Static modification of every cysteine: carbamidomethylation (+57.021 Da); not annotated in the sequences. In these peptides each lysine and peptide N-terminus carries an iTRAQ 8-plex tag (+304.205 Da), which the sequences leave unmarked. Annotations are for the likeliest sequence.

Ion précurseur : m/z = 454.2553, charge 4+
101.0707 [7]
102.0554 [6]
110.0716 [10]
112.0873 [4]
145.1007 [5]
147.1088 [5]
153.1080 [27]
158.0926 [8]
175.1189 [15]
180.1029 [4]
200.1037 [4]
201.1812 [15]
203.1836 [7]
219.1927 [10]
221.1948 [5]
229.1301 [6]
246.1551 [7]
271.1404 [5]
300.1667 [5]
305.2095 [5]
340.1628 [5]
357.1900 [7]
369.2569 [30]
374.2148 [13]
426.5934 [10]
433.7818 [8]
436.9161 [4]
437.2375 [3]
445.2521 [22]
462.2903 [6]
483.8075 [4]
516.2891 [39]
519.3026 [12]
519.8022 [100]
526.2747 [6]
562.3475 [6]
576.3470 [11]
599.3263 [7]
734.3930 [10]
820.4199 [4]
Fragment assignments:
y1: 175.1189
y2: 246.1551
y3: 374.2148
y4: 445.2521
y5: 516.2891
b1²⁺: 369.2569
b2²⁺: 433.7818
b3²⁺: 462.2903
b4²⁺: 519.8022
b5²⁺: 576.3470
y1-NH3: 158.0926
y2-NH3: 229.1301
y3-NH3: 357.1900
y6-CH4SO: 599.3263
int AQ: 200.1037
int AAQ: 271.1404
imm Q: 101.0707
imm E: 102.0554
imm R-NH3: 112.0873
Putative IDs:
- KEGDLM[+15.9949]AAQAR | high, 99%
Molecular formula: C62[13C]14H132N22[15N]2O24S; Precursor mass error: -3.1 ppm; Share of listed intensity explained: 66%; Cleavages seen: 10 of 10; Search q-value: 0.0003; Precursor neutral mass: 1812.992 Da

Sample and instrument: Taxonomy: Capra hircus. Recorded for this sample: strain: Anhui white goat; material: ovary; itraq mix: prepubertal and pubertal ovaries. Peptides were generated by digestion with trypsin. Instrument = Q Exactive HF.